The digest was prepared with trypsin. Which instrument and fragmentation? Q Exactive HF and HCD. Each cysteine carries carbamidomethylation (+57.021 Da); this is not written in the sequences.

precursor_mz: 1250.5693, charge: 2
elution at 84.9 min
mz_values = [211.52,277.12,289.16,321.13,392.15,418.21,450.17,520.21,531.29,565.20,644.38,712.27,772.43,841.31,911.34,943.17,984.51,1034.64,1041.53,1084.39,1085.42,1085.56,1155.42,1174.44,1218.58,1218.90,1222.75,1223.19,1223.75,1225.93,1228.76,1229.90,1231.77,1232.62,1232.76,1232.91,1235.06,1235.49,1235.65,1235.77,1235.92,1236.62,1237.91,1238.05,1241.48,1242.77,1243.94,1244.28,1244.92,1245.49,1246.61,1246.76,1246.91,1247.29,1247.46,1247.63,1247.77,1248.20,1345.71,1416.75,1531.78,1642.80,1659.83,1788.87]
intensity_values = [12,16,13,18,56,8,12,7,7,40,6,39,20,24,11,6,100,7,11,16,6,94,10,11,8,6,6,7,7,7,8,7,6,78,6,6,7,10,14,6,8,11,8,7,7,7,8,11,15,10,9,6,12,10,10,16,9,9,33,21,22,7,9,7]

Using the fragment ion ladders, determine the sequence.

Precursor m/z 1250.5693, charge 2+, neutral mass 2499.124 Da.

y ions, from the C-terminus, starting at water plus a proton (19.018):
y2 289.16: +270.14 = a gap (could be N + R, in either order)
y3 418.21: +129.05 = E
y4 531.29: +113.08 = L/I
y5 644.38: +113.09 = L/I
y6 772.43: +128.05 = Q
y8 984.51: +212.08 = a gap (could be D + P, in either order)
y9 1085.56: +101.05 = T
y10 1232.62: +147.06 = F
y11 1345.71: +113.09 = L/I
y12 1416.75: +71.04 = A
y13 1531.78: +115.03 = D
y14 1659.83: +128.05 = Q
y15 1788.87: +129.04 = E
What is left from the last y ion to MH+: 711.26 = a gap, not read here

Stepping through the b ions from the N-terminus, beginning from a proton (1.007):
b? 321.13: +320.12 = a gap, not read here
b? 450.17: +129.04 = E
b? 565.20: +115.03 = D
b? 712.27: +147.07 = F
b? 841.31: +129.04 = E
b? 1084.39: +243.08 = a gap (could be D + Q, or E + N, in either order)
b? 1155.42: +71.03 = A

That gives <gap 320.12>EDFEQDALFT<gap 212.08>QLLE<gap 270.14>; these steps do not settle the rest. I and L are not distinguished.

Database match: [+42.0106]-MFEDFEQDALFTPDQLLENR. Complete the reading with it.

320.12: [+42.0106]-MF, 320.119 by calculation
212.08: PD, 212.080 by calculation
270.14: NR, 270.144 by calculation
Total: 2499.126 Da calculated, 2499.124 Da from the precursor.

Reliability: 99%
Annotation:
ion	m/z
FE internal	277.12
y2	289.16
b2	321.13
FED internal	392.15
y3	418.21
b3	450.17
DFEQ internal	520.21
y4	531.29
b4	565.20
y5	644.38
b5	712.27
y6	772.43
b6	841.31
y8	984.51
b8	1084.39
y9	1085.56
b9	1155.42
y10	1232.62
y11	1345.71
y12	1416.75
y13	1531.78
y14-NH3	1642.80
y14	1659.83
y15	1788.87